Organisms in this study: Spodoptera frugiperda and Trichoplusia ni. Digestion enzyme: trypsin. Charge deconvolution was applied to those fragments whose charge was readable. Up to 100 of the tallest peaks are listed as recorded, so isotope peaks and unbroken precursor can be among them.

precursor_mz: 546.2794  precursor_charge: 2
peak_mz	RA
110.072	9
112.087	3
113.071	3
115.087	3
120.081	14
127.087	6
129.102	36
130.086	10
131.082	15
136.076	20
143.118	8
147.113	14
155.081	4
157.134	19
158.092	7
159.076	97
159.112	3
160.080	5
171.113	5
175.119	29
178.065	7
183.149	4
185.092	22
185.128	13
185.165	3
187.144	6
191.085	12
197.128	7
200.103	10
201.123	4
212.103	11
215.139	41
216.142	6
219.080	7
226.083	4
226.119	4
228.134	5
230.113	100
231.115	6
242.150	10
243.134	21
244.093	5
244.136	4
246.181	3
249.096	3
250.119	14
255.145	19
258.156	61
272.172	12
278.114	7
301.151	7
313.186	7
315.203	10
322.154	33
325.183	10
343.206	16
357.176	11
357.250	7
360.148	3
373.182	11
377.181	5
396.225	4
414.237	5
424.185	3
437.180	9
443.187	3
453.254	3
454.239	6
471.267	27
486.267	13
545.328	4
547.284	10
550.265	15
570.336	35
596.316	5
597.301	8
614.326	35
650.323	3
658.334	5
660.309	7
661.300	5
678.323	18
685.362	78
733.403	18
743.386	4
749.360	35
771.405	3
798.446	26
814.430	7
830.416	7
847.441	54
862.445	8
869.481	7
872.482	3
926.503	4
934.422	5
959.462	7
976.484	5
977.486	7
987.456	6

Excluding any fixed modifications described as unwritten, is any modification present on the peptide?
Yes. Mods: oxidation on M9.

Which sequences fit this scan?
#1 TGALAQIDM[Oxidation]R | 0.99

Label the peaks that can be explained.
imm R-NH3 at 112.087 | a2 at 131.082 | y1-NH3 at 158.092 | b2 at 159.076 | b2 13C at 160.080 | y1 at 175.119 | b3-H2O at 212.103 | b3 at 230.113 | b3 13C at 231.115 | internal GAL at 242.150 | y2-CH4SO at 258.156 | internal LAQ at 313.186 | y2 at 322.154 | b4-H2O at 325.183 | internal QID at 357.176 | y3-CH4SO at 373.182 | b5-H2O at 396.225 | b5 at 414.237 | y3 at 437.180 | y4-CH4SO at 486.267 | y4 at 550.265 | y5-CH4SO at 614.326 | y5-H2O at 660.309 | y5-NH3 at 661.300 | y5 at 678.323 | y6-CH4SO at 685.362 | y6 at 749.360 | y7-CH4SO at 798.446 | y7 at 862.445 | y8-CH4SO at 869.481 | y9-CH4SO at 926.503

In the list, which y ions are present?
y1, y2, y3, y4, y5, y6 and y7.

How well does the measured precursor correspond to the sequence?
Calculation gives m/z 546.2793, hence an error of +0.1 ppm.

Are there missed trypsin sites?
Missed cleavages: none.